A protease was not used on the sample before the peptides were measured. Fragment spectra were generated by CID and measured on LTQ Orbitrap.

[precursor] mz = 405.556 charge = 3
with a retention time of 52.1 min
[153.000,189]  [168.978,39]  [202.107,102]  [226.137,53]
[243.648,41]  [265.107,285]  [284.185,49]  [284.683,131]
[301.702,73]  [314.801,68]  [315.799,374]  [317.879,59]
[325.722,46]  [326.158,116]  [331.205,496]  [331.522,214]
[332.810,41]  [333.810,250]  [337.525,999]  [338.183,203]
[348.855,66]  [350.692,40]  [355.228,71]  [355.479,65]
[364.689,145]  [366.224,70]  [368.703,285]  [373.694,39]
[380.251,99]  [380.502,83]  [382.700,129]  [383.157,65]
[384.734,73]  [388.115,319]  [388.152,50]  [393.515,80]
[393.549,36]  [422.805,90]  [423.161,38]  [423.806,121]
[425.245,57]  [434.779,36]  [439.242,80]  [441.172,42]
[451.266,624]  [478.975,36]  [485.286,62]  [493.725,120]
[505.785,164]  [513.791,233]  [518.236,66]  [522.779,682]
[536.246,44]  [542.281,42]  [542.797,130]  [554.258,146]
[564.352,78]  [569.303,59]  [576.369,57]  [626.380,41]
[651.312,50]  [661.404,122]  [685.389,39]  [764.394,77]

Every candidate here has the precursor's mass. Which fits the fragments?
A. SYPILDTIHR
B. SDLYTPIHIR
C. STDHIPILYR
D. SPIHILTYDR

Option C. b and y ions that find a matching peak: 0 for A, 0 for B, 14 for C and 3 for D.

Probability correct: 99%
Identified fragments: [(338.183, "y2"), (451.266, "y3"), (226.137, "y3++"), (564.352, "y4"), (661.404, "y5"), (331.205, "y5++"), (513.791, "y8++"), (441.172, "b4"), (554.258, "b5"), (651.312, "b6"), (326.158, "b6++"), (764.394, "b7"), (382.700, "b7++"), (439.242, "b8++"), (423.161, "b4-H2O"), (536.246, "b5-H2O"), (373.694, "b7-H2O++")]